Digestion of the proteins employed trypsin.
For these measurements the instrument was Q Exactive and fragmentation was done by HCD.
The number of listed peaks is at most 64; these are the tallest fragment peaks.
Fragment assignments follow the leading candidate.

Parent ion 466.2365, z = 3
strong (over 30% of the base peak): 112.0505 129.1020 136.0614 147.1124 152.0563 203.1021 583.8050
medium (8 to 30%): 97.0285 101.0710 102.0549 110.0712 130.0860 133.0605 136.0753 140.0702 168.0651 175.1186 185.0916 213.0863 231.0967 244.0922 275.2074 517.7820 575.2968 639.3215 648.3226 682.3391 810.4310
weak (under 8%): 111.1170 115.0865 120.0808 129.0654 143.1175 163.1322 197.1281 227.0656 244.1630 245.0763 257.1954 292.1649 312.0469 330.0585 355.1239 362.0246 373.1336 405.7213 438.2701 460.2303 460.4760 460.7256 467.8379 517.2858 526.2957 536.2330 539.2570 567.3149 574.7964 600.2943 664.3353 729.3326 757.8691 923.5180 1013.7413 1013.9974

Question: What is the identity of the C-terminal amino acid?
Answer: Lysine, written K.

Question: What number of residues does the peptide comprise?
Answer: 11 residues in total.

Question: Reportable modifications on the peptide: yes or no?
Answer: None to report.

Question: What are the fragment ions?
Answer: {"101.0710": "immonium Q", "102.0549": "immonium E", "129.1020": "y1-18", "130.0860": "y1-17", "136.0753": "immonium Y", "147.1124": "y1", "203.1021": "a2", "213.0863": "b2-18", "227.0656": "ED-18 internal", "231.0967": "b2", "244.0922": "DQ internal", "245.0763": "ED internal", "257.1954": "y2-18", "275.2074": "y2", "292.1649": "YK internal", "355.1239": "EDQ-18 internal", "373.1336": "EDQ internal", "405.7213": "y6^2", "438.2701": "y3", "460.2303": "p-18^3", "517.2858": "y8-18^2", "517.7820": "y8-17^2", "526.2957": "y8^2", "536.2330": "KDEY internal", "567.3149": "y4", "574.7964": "y9-18^2", "575.2968": "y9-17^2", "583.8050": "y9^2", "639.3215": "y10-18^2", "648.3226": "y10^2", "664.3353": "y5-18", "682.3391": "y5", "810.4310": "y6", "923.5180": "y7"}

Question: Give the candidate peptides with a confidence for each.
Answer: TEDQLKDEYKK, 99%

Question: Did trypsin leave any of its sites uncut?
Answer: 2 missed: after K6 and K10.